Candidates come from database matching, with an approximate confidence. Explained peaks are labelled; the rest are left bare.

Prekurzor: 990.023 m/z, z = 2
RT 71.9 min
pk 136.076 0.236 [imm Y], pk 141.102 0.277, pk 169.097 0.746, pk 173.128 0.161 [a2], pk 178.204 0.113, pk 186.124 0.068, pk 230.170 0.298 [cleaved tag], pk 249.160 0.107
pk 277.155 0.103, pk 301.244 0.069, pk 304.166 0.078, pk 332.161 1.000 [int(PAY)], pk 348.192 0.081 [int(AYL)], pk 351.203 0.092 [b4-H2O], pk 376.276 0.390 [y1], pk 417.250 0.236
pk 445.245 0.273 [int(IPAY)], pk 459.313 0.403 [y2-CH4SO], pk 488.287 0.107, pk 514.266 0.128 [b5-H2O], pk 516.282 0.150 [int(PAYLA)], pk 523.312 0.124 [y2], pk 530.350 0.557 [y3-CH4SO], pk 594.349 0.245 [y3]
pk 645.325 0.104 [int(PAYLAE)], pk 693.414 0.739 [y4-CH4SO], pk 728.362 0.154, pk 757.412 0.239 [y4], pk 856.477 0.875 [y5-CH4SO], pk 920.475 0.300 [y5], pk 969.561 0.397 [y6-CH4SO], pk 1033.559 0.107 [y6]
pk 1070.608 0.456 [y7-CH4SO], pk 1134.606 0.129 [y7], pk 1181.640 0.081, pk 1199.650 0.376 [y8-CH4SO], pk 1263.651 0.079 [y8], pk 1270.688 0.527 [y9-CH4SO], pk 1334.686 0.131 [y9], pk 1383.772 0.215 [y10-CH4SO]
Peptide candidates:
1. SIPAYLAETLYYAM(+15.99)K(+229.16): near certain
Mods: oxidation on M14 and a TMT 6/10/11-plex tag on K15 | Molecular formula: C90[13C]4H144N17[15N]O26S | Calculated mass: 1978.0324 Da | Explained intensity: 80% | Cleavages seen: 9 of 14 | Protein: Annexin A5 (Anxa5, P48036) | Residues: 244-258 | Stretches of unproven order: S1-L6

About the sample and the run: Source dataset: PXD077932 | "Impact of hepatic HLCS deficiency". Species sampled: Mus musculus. Experimental condition: run type: fraction series; material: liver; genotype: Hlcs floxed; time: 24 h fasted; tmt mix: eGFP-injected control and iCre-injected Hlcs liver knockout; fraction: 8. Cleaved with trypsin. MS2 spectra: HCD, acquired on Orbitrap Fusion Lumos.